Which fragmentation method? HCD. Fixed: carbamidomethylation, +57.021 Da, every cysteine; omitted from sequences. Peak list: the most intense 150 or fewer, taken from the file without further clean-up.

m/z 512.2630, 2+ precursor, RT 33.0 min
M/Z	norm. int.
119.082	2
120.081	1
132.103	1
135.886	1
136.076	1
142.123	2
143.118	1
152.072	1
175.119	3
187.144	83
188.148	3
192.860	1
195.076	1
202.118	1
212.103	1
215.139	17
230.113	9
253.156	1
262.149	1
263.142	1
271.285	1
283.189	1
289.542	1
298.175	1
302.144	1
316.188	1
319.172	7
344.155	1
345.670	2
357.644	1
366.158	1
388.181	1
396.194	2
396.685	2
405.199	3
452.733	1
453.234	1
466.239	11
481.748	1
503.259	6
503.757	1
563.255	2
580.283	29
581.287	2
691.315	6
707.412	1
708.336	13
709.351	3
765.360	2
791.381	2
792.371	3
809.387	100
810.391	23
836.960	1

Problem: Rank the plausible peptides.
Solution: TITQNFGSR
Est. probability: 99%

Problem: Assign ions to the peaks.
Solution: 809.387 -> y7+ | 187.144 -> a2+ | 580.283 -> y5+ | 810.391 -> y7+ isotope | 215.139 -> b2+ | 708.336 -> y6+ | 466.239 -> y4+ | 230.113 -> internal-TQ | 319.172 -> y3+ | 691.315 -> y6-NH3+ | 503.259 -> p-H2O++ | 405.199 -> y7++ | 188.148 -> a2+ isotope | 175.119 -> y1+ | 792.371 -> y7-NH3+ | 396.194 -> y7-H2O++ | 791.381 -> y7-H2O+ | 345.670 -> y6-H2O++ | 563.255 -> y5-NH3+ | 581.287 -> y5+ isotope | 396.685 -> y7-NH3++ | 316.188 -> b3+ | 452.733 -> y8-H2O++ | 298.175 -> b3-H2O+ | 453.234 -> y8-H2O++ isotope | 503.757 -> p-H2O++ isotope | 344.155 -> internal-TQN | 212.103 -> internal-TQ-H2O | 202.118 -> internal-TQ-CO | 302.144 -> y3-NH3+ | 120.081 -> immonium F | 262.149 -> y2+